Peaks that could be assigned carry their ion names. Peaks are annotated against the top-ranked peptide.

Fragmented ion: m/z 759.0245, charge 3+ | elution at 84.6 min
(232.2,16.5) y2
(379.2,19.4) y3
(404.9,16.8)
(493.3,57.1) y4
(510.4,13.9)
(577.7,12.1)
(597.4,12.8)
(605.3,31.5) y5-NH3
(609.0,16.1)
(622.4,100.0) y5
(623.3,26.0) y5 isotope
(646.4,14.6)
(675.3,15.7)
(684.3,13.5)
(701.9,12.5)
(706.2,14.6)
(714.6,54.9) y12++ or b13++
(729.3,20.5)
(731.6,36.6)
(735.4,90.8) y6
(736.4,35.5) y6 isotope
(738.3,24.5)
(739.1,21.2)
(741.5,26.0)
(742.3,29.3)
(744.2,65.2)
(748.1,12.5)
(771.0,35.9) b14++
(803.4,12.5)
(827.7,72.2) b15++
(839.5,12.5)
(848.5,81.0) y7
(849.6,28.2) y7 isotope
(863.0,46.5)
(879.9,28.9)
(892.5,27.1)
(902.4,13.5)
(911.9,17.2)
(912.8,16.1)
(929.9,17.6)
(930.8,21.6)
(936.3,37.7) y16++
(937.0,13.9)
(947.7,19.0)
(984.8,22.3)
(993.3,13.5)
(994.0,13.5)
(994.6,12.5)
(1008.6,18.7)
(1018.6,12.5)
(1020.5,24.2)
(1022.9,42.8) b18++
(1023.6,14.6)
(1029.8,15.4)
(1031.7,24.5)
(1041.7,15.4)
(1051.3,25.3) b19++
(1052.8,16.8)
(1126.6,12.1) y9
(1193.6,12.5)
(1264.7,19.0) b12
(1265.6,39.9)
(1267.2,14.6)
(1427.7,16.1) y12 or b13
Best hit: FAGEANEESTLDYLLENFGR, secure
Calculated monoisotopic mass: 2274.0441 Da
Explained intensity: 47%
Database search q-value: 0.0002
Residues the ladder does not order: F1-E4, A5-L11

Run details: organism=Trypanosoma brucei brucei TREU927. Affinity-purified small subunit assembly intermediate of the Trypanosoma brucei mitochondrial ribosome was analysed by LC-MS/MS to inventory mitoribosomal proteins and maturation factors. The inventory supported a cryo-EM structure. No comparison groups are designed. The sample: strain: TREU927; material: affinity-purified mitoribosomal small subunit assembly intermediate. The sample was digested using trypsin. Mass spectrometer used: LTQ Orbitrap Elite. The fragment scans are low resolution (about ±0.5 m/z).